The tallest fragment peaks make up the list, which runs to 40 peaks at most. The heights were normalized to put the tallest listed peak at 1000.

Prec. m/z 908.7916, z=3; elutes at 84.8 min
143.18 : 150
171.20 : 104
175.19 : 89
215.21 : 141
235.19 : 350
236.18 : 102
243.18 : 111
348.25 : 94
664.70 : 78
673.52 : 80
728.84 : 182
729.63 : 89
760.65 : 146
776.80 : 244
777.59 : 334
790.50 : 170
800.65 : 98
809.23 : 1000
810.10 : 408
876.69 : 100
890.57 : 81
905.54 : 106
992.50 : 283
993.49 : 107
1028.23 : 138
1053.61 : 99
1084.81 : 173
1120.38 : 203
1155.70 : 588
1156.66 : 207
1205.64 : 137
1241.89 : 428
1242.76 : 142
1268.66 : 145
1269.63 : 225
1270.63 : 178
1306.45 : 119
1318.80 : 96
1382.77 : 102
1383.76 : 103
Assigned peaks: 175.19 y(1)+ | 790.50 y(7)+ | 905.54 y(8)+ | 992.50 y(9)+ | 1268.66 y(11)+ | 1028.23 y(17)++ | 1084.81 y(18)++ | 1120.38 y(19)++ | 809.23 y(21)+++ | 1241.89 y(22)++ | 1306.45 y(23)++ | 243.18 b(2)+ | 1053.61 b(10)+ | 664.70 b(12)++ | 728.84 b(13)++ | 215.21 a(2)+ | 1155.70 y(20)++ or y(10)+ | 993.49 y(9)+ 13C
ID: LEGDAALNRLFQQIYSDGSDEVKR
Confidence in the match: almost certain
Other candidates: none close
Modified residues: none | Elemental formula: C117H186N34O41 | Calculated monoisotopic mass: 2723.3515 Da | Error: +0.5 ppm | Share of listed intensity explained: 54% | Bonds covered: 13 of 23 | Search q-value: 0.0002 | Order not fixed by the main ion series: D4-A5, N8-L10, F11-Q12, I14-Y15, G18-K23

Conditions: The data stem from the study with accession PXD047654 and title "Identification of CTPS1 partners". Sample species: Homo sapiens. Recorded for this sample: strain: HEK293T; material: cells; extract: GFP-Trap immunoprecipitate, on-bead tryptic digest. Proteins were subjected to digestion with trypsin. For these measurements the instrument was Orbitrap Fusion and fragmentation was done by HCD. Fragments were measured at unit resolution, so match them within 0.5 m/z.